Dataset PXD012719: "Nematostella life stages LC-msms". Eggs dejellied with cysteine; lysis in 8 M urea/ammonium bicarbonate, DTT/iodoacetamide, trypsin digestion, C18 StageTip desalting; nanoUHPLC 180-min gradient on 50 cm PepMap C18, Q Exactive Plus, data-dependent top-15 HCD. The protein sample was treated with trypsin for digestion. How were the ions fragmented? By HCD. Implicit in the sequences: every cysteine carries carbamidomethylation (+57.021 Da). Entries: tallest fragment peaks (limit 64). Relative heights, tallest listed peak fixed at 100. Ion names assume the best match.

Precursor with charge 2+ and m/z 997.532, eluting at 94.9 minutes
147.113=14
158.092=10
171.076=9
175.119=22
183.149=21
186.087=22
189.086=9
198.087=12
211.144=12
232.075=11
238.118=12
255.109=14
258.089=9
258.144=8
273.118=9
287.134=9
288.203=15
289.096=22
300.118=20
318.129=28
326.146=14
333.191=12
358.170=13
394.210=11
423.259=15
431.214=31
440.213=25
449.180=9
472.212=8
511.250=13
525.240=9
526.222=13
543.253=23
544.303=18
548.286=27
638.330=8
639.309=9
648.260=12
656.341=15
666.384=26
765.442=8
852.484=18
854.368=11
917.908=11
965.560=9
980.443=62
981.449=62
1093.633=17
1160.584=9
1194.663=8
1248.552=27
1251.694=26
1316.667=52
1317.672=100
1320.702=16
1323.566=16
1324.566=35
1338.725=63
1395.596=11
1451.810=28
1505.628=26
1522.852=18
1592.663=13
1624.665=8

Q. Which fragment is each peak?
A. 147.113 [y1] | 158.092 [a2] | 186.087 [b2] | 255.109 [b3-H2O] | 258.144 [internal ISG] | 273.118 [b3] | 287.134 [internal SAQ] | 326.146 [b4-H2O] | 358.170 [internal ASAQ] | 423.259 [y3] | 472.212 [b5] | 525.240 [b6-H2O] | 526.222 [b6-NH3] | 543.253 [b6] | 638.330 [b7-H2O] | 639.309 [b7-NH3] | 656.341 [b7] | 666.384 [y6] | 765.442 [y7] | 852.484 [y8] | 965.560 [y9] | 1093.633 [y11] | 1194.663 [y12] | 1251.694 [y13] | 1320.702 [y14-H2O] | 1338.725 [y14] | 1451.810 [y15] | 1522.852 [y16]

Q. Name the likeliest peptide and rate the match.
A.
* NASAQAISGTGALSVGSVYLK	0.99

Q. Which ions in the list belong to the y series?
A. y1, y3, y6, y7, y8, y9, y11, y12, y13, y14, y15 and y16.

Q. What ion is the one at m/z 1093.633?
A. The identity of the m/z 1093.633 peak is y11: the last 11 residues (GALSVGSVYLK), charge 1+.

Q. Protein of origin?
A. Aspartate aminotransferase (NEMVEDRAFT_v1g86861, A7RMR5), residues 101 to 121.

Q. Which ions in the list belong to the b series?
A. b2, b3, b5, b6 and b7.